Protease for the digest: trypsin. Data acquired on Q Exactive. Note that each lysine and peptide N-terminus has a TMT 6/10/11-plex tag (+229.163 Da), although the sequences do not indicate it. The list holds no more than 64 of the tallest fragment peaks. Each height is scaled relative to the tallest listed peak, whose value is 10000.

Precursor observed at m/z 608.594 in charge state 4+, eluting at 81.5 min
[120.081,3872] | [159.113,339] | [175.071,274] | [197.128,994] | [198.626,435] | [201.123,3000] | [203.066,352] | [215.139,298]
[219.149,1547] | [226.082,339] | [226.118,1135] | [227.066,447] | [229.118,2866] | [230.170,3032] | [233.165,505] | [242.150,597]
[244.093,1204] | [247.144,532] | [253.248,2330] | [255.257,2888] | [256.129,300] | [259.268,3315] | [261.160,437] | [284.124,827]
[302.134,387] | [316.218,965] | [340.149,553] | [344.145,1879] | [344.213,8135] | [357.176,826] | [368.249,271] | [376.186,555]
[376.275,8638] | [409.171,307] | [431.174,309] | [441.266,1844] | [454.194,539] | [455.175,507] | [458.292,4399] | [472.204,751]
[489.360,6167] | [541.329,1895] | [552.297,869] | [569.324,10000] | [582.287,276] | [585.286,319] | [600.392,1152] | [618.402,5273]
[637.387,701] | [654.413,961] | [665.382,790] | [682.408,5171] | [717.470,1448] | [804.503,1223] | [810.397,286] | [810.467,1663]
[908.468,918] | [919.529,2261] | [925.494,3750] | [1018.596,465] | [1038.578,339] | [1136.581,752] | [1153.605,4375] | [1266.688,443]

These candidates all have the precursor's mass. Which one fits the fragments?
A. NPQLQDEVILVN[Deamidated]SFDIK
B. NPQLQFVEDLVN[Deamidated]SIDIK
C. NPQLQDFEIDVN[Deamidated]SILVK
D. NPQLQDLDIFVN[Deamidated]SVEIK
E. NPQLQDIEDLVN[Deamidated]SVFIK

NPQLQDLDIFVN[Deamidated]SVEIK, candidate D.

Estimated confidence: confident
Explained peaks:
y1 +K	376.275
y2 +I	489.360
y3 +E	618.402
y4 +V	717.470
y5 +S	804.503
y6 +N[Deamidated]	919.529
y7 +V	1018.596
b1 +N	344.213
b2 +P	441.266
b3 +Q	569.324
b4 +L	682.408
b5 +Q	810.467
b6 +D	925.494
b7 +L	1038.578
b8 +D	1153.605
b9 +I	1266.688
y3-H2O	600.392
b3-NH3	552.297
b4-NH3	665.382
b6-NH3	908.468
b8-NH3	1136.581
a1	316.218
a3	541.329
a4	654.413
int N[Deamidated]S-CO	175.071
int DL-CO	201.123
int N[Deamidated]S	203.066
int FV-CO	219.149
int PQ	226.118
int DL	229.118
int IF-CO	233.165
int QL	242.150
int QD	244.093
int FV	247.144
int IF	261.160
int VN[Deamidated]S-H2O	284.124
int VN[Deamidated]S	302.134
int DLD	344.145
int LQD	357.176
int DIF	376.186
int N[Deamidated]SVE	431.174
int QDLD	472.204
int PQLQD	582.287
Imm-F	120.081
whole tag	230.170